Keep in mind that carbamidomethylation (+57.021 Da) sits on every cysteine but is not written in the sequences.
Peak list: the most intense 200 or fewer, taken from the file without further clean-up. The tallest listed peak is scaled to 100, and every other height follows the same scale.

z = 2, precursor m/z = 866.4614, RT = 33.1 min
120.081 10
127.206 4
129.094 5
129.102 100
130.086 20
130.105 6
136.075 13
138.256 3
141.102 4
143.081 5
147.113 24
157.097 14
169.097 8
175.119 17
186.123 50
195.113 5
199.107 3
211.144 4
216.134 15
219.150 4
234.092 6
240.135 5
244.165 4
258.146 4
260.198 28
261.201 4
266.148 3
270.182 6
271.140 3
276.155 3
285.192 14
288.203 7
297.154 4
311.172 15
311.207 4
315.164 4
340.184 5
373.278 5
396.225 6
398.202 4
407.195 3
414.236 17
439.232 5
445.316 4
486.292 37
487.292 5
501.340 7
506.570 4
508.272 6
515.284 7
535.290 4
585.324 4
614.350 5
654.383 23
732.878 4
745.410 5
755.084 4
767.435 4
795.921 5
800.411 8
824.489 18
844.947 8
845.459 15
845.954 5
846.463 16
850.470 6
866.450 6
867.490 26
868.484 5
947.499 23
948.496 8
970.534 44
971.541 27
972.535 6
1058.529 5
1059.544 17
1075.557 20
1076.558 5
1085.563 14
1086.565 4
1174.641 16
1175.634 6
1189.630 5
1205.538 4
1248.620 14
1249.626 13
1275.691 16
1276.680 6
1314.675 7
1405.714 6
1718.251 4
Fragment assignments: 129.102 = y1-H2O | 260.198 = y2 | 147.113 = y1 | 947.499 = y8 | 130.086 = y1-NH3 | 1075.557 = y9 | 1174.641 = y10 | 1275.691 = y11 | 846.463 = y7 | 311.172 = b3-NH3 | 948.496 = y8 M+1 | 501.340 = y4 | 130.105 = y1-H2O M+1 | 1175.634 = y10 M+1 | 373.278 = y3 | 1058.529 = y9-NH3 | 439.232 = b4-H2O | 1076.558 = y9 M+1 | 745.410 = y6 | 143.081 = b1 | 261.201 = y2 M+1 | 315.164 = int. GKE | 297.154 = int. GKE-H2O
Shortlist:
1) [Carbamyl]-VGKETVQTTEDQILK (confidence 0.95)
PTMs: carbamylation on the N-terminus
Molecular formula: C73H126N20O28
Calculated monoisotopic mass: 1730.9050 Da
Bond coverage: 11 of 14
Source protein: Vinculin (VCL, P18206)
Location: 57-71

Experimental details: This sample is of Homo sapiens origin. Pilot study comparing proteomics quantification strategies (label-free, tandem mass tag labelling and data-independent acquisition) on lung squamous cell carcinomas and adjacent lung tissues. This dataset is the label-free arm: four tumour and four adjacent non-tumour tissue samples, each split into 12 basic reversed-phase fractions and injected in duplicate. The peptides result from digestion with trypsin. Fragment ions were generated by HCD.